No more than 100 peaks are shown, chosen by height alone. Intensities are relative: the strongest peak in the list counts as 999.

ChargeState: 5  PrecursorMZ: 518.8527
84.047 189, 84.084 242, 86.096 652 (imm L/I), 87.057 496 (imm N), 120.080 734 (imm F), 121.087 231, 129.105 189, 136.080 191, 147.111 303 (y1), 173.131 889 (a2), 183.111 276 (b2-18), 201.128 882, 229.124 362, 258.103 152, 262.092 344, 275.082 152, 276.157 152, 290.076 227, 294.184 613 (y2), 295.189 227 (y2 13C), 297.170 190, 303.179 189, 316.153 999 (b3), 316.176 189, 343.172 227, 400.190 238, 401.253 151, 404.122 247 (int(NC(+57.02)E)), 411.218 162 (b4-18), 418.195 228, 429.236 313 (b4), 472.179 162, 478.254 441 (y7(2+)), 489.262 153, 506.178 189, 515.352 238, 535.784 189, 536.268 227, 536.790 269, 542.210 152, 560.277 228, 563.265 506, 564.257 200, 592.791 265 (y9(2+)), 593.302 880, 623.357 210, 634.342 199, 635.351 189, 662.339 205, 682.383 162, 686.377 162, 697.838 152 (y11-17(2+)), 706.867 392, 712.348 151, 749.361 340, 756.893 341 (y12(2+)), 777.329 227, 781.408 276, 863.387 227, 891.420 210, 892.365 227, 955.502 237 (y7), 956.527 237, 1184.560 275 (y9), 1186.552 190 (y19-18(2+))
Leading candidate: SLDLFNC(+57.02)EVTNLNDYRENVFK, probability 0.90
Mass error: +3.9 ppm | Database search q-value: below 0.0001 | Source protein: Acidic leucine-rich nuclear phosphoprotein 32 family member A (ANP32A, P39687) | Precursor neutral mass: 2589.227 Da

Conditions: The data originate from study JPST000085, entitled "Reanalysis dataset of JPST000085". Biological source: Homo sapiens. Deep single-shot proteome profiling of a human induced pluripotent stem cell line using a two-meter monolithic silica C18 capillary column without prefractionation. There are no experimental groups; runs appear to be repeated analyses of three samples. Experimental condition: strain: 585A1 induced pluripotent stem cell line; material: cells. The peptides result from digestion with trypsin. The experiment used TripleTOF 5600 as its mass spectrometer.